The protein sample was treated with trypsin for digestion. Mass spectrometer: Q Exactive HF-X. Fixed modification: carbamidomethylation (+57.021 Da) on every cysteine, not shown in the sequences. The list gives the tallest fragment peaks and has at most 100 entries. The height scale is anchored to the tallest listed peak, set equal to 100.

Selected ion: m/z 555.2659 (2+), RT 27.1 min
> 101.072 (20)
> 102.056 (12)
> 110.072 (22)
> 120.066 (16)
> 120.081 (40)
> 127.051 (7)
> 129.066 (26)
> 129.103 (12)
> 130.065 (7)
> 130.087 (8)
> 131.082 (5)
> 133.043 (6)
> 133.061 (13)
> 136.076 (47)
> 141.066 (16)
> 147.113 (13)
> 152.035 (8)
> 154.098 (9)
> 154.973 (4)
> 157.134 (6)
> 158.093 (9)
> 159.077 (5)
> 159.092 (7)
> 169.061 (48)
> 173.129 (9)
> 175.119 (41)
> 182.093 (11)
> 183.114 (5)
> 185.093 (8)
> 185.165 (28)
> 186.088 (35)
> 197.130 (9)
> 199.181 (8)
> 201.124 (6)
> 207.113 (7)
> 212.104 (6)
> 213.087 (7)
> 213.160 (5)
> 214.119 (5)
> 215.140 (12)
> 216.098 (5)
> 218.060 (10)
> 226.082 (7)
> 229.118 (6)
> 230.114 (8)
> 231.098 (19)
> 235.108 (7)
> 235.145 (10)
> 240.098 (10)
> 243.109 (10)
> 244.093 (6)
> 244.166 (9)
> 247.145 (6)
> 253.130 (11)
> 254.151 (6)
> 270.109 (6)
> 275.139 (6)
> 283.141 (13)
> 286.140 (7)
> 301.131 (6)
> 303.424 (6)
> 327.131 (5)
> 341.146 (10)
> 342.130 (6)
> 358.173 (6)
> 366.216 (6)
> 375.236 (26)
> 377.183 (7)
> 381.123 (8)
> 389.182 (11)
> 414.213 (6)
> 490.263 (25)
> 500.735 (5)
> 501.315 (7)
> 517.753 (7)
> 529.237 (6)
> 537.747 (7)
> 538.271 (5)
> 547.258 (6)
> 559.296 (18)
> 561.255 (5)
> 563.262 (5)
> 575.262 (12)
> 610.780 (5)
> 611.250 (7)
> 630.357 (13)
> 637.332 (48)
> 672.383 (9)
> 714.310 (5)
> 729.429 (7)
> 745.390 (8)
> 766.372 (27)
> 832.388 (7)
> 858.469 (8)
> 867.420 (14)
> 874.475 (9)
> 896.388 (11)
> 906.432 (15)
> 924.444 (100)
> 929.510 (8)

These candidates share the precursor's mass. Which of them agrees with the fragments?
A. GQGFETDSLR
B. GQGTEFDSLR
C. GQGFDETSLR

Pick B, GQGTEFDSLR. The b and y ion matches total 7 for A, 9 for B and 6 for C.

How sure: 99%
Peak assignments: [(101.07, "Q immonium"), (102.06, "E immonium"), (120.08, "F immonium"), (158.09, "a2"), (169.06, "b2-NH3"), (175.12, "y1"), (186.09, "b2"), (226.08, "b3-NH3"), (243.11, "b3"), (327.13, "b4-NH3"), (375.24, "y3"), (490.26, "y4"), (517.75, "y9-H2O++"), (637.33, "y5"), (766.37, "y6"), (867.42, "y7"), (906.43, "y8-H2O"), (924.44, "y8")]